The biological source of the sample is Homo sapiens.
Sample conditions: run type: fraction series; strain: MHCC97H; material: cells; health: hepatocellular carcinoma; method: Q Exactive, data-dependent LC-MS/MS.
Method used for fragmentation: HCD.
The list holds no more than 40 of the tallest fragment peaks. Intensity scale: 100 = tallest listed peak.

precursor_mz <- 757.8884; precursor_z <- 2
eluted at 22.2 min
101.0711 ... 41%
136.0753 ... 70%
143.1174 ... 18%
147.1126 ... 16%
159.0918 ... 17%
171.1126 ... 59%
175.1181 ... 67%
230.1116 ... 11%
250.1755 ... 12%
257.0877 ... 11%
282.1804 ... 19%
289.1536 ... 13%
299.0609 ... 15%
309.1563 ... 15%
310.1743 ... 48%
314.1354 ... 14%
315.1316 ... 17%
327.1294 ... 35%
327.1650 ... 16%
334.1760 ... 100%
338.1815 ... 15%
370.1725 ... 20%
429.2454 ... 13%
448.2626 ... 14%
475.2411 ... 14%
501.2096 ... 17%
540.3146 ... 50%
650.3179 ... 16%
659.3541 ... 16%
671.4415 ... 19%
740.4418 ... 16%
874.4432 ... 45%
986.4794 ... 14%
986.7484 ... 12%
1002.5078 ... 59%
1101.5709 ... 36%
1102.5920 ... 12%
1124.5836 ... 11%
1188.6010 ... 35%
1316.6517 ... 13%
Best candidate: PTQSVQSQALHYR
Probability correct: 99%
Other candidates: none in contention
Modifications: none
Chemical formula: C65H103N21O21
Mass error: -1.0 ppm
Intensity explained: 50%
Bond coverage: 9 of 12
Taxon: Homo sapiens
Precursor neutral mass: 1513.762 Da
Stretches of unproven order: P1-T2, S7-Q8, A9-L10
Labelled peaks: imm. Q = 101.0711; imm. Y = 136.0753; a2+ = 171.1126; y1+ = 175.1181; internal-TQ = 230.1116; b3-H2O+ = 309.1563; b3+ = 327.1650; y2+ = 338.1815; y3+ = 475.2411; y11-NH3++ = 650.3179; y5+ = 659.3541; y7+ = 874.4432; y8+ = 1002.5078; y9+ = 1101.5709; y10+ = 1188.6010; y11+ = 1316.6517